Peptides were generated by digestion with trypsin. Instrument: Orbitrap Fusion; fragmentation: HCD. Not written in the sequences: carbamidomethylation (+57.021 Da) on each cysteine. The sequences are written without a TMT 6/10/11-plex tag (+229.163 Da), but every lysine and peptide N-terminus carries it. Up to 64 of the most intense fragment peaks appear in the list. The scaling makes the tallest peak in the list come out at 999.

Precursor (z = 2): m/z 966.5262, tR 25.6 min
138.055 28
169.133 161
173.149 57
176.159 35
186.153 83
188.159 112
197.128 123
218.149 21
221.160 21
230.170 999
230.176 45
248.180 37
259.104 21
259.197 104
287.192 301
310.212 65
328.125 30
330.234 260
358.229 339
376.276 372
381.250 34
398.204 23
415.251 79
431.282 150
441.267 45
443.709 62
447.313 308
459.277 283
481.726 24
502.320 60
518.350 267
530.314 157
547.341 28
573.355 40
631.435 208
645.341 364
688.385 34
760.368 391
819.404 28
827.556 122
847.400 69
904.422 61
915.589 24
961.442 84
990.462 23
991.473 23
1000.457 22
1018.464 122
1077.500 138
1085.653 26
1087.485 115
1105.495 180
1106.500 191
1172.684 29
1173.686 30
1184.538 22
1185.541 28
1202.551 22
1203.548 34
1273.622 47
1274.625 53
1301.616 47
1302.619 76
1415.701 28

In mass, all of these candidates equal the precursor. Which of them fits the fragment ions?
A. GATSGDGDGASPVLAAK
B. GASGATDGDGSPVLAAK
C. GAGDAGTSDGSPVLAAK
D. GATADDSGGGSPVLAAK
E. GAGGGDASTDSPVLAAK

D, sequence GATADDSGGGSPVLAAK. Counting the matched b and y ions gives 12 for A, 12 for B, 14 for C, 20 for D and 12 for E.

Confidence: 99%
Peak assignments: 169.13 (internal PV-CO), 197.13 (internal PV), 230.17 (cleaved tag), 259.10 (internal SGGG), 259.20 (a1), 287.19 (b1), 310.21 (internal PVL), 330.23 (a2), 358.23 (b2), 376.28 (y1), 381.25 (internal PVLA), 431.28 (a3), 441.27 (b3-H2O), 447.31 (y2), 459.28 (b3), 502.32 (a4), 518.35 (y3), 530.31 (b4), 631.44 (y4), 645.34 (b5), 760.37 (b6), 819.40 (a7), 827.56 (y6), 847.40 (b7), 904.42 (b8), 961.44 (b9), 1000.46 (b10-H2O), 1018.46 (b10), 1077.50 (a11), 1085.65 (y10), 1087.49 (b11-H2O), 1105.50 (b11), 1106.50 (b11 13C), 1172.68 (y11), 1173.69 (y11 13C), 1184.54 (b12-H2O), 1185.54 (b12-H2O 13C), 1202.55 (b12), 1273.62 (a13), 1274.63 (a13 13C), 1301.62 (b13)